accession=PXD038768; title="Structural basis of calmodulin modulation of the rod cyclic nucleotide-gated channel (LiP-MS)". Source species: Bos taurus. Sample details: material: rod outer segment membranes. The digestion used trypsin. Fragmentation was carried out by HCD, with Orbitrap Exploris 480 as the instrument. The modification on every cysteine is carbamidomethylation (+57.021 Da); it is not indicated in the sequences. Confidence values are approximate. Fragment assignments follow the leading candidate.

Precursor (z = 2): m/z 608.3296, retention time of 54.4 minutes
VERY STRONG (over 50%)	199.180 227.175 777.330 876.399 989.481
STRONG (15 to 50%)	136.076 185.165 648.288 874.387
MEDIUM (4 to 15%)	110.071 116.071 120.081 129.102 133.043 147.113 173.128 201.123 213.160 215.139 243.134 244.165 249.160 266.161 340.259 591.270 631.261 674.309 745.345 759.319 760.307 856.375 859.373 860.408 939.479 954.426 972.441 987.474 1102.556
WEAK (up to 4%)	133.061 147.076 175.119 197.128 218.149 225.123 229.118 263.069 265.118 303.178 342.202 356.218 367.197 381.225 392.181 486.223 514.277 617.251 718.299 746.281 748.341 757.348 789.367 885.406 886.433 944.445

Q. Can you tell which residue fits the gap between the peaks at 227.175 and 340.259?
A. The separation is 113.084, consistent with leucine or isoleucine (L/I) at residue mass 113.084.

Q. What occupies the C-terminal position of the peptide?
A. Q (glutamine).

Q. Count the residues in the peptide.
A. 10 residues in total.

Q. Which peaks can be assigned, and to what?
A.
ion	m/z
y1 +Q	147.08
y2 +R	303.18
y4 +CQ	591.27
y5 +G	648.29
y6 +E	777.33
y7 +V	876.40
y8 +I	989.48
y9 +I	1102.56
b2 +LI	227.18
b3 +I	340.26
y5-NH3	631.26
y6-H2O	759.32
y6-NH3	760.31
y7-NH3	859.37
a2	199.18
internal IV-CO	185.17
internal VE-CO	201.12
internal IV	213.16
internal VE	229.12
internal IVE	342.20
immonium C(cam)	133.04

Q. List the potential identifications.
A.
1) LIIVEGCQRQ 0.99

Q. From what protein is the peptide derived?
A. Sodium/potassium-transporting ATPase subunit alpha-1 (ATP1A1, Q08DA1), residues 697 to 706; number of other genes with the same peptide: 3.